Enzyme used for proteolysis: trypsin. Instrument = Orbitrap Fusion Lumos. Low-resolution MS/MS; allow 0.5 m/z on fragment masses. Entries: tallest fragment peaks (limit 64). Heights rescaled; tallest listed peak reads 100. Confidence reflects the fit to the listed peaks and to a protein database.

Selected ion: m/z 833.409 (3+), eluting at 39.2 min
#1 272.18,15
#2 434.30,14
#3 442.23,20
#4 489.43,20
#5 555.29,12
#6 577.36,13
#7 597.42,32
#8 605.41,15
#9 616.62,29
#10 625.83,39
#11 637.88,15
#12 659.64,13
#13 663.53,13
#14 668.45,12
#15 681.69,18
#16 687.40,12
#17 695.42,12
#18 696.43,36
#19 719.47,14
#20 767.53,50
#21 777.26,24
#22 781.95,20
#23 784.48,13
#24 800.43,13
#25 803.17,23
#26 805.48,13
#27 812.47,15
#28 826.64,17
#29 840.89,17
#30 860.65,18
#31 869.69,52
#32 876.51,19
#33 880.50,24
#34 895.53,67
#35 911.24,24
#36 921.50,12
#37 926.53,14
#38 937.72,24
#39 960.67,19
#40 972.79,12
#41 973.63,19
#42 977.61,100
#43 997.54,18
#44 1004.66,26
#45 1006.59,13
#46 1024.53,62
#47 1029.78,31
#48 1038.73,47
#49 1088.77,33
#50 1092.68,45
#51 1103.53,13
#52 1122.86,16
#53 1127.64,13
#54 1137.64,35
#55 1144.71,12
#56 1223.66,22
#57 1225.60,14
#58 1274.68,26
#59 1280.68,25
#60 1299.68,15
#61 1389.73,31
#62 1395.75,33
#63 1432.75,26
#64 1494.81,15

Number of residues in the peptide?
Residue count: 24.

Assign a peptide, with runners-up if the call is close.
AEAYGIDGVQVDGMDPLAVYSVTK
How sure: almost certain
Also possible: -

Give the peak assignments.
434.30 = y4, 597.42 = y5, 696.43 = y6, 767.53 = y7, 880.50 = y8, 977.61 = y9, 489.43 = y9^2+, 1092.68 = y10, 1223.66 = y11, 1280.68 = y12, 1395.75 = y13, 1494.81 = y14, 272.18 = b3, 605.41 = b6, 777.26 = b8, 876.51 = b9, 1103.53 = b11, 577.36 = a6

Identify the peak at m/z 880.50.
m/z 880.50: y8, the last 8 residues (LAVYSVTK), charge 1+.